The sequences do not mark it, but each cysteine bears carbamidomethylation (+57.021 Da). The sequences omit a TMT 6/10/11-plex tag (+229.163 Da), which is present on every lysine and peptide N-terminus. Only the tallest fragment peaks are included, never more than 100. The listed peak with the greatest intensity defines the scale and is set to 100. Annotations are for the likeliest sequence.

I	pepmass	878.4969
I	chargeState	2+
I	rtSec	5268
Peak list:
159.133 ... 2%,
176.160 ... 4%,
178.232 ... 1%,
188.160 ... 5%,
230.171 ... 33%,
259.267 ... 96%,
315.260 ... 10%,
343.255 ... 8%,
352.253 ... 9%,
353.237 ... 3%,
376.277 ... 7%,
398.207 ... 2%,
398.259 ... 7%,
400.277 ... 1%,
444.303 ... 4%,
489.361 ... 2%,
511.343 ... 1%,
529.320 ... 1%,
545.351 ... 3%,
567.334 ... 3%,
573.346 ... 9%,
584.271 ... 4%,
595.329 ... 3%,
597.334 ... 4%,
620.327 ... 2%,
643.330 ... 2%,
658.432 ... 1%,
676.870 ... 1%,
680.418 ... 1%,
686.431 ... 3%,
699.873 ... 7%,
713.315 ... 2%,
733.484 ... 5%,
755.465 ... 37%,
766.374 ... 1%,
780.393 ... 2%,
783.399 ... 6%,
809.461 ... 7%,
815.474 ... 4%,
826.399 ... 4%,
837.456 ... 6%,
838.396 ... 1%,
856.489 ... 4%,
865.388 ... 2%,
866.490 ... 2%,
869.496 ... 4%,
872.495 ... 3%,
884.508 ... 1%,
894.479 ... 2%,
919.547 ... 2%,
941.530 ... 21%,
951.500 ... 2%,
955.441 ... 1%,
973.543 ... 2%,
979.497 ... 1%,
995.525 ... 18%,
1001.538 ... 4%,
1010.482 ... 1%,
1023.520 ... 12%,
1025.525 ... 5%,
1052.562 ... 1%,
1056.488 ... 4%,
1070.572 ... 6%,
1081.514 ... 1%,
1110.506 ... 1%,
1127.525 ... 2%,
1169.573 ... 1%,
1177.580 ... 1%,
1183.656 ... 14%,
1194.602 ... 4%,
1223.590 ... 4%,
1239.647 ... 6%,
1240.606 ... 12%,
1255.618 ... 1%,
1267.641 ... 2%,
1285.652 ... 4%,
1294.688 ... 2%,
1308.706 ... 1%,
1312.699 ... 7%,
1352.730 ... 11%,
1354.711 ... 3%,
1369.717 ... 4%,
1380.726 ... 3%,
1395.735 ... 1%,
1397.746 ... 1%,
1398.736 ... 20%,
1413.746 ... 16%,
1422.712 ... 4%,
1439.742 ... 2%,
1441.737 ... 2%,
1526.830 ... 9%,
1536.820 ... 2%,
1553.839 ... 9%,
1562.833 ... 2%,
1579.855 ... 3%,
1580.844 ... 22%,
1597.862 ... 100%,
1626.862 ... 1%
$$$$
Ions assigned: 376.277 (y1), 489.361 (y2), 733.484 (y4), 884.508 (y5), 941.530 (y6), 1070.572 (y7), 1183.656 (y8), 1312.699 (y9), 1413.746 (y10), 343.255 (b1), 444.303 (b2), 573.346 (b3), 686.431 (b4), 815.474 (b5), 872.495 (b6), 1023.520 (b7), 1267.641 (b9), 1380.726 (b10), 866.490 (y5-H2O), 1052.562 (y7-H2O), 1294.688 (y9-H2O), 1395.735 (y10-H2O), 315.260 (a1), 545.351 (a3), 658.432 (a4), 995.525 (a7), 1239.647 (a9), 1352.730 (a10), 869.496 (parent-H2O^2+), 230.171 (cleaved tag)
Putative IDs: {"LTEIEGEPFLK and a sodium ion in place of a proton (+21.982 Da), position not fixed by the fragments": "strong, 90%"}
Source protein: Spore coat protein S (cotS, P46914) | Protein's organism: Bacillus subtilis | Precursor neutral mass: 1754.979 Da

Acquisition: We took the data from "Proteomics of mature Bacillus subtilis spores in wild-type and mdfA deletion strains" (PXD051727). The sample is from Bacillus subtilis PY79. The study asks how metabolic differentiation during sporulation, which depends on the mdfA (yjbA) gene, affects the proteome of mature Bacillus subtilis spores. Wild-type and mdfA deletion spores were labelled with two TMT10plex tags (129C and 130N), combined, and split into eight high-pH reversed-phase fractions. Sample conditions: strain: PY79; material: mature spores; extract: high pH reversed-phase peptide fraction; fraction: 3. Proteolysis: trypsin. The instrument used was Orbitrap Fusion.